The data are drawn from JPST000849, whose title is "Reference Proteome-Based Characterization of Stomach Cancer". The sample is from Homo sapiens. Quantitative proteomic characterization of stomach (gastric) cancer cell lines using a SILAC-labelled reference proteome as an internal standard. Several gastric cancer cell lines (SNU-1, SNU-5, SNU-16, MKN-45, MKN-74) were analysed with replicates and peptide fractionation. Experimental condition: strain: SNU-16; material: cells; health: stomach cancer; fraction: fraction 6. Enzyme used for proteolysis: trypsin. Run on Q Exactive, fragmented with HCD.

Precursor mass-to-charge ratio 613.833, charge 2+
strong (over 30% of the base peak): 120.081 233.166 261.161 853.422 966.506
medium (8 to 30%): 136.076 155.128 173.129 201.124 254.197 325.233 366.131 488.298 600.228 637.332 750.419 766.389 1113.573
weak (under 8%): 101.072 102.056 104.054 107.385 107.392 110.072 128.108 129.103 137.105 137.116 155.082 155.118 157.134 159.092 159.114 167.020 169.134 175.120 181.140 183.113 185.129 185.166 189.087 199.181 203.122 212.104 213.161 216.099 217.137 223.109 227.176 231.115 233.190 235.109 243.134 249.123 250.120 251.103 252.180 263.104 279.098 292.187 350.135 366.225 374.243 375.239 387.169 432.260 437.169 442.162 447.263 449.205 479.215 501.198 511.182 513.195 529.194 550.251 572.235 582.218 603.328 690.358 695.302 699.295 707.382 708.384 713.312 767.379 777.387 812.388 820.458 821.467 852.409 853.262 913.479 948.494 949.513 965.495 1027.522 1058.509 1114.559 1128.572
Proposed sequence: LFLSYDYAVK(+8.01)
Probability: 99%
Next best: -
Molecular formula: C54[13C]6H87N9[15N]2O16
Monoisotopic mass: 1225.6474 Da
Explained intensity: 67%
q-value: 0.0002
Source protein: Prenylcysteine oxidase 1 (PCYOX1, Q9UHG3)
Organism: Homo sapiens
Order not fixed by the main ion series: none
Fragment assignments: y1 = 155.128 | y2 = 254.197 | y3 = 325.233 | y4 = 488.298 | y5 = 603.328 | y6 = 766.389 | y7 = 853.422 | y8 = 966.506 | y9 = 1113.573 | b2 = 261.161 | b3 = 374.243 | y1-H2O = 137.116 | y8-H2O = 948.494 | a2 = 233.166 | internal LS-CO = 173.129 | internal LS-H2O = 183.113 | internal LS = 201.124 | internal SY-CO = 223.109 | internal YA = 235.109 | internal SY = 251.103 | internal YD = 279.098 | internal DYA = 350.135 | internal SYD = 366.131 | internal YDY = 442.162 | internal DYAV = 449.205 | internal LSYD = 479.215 | internal SYDY = 529.194 | immonium F = 120.081 | immonium Y = 136.076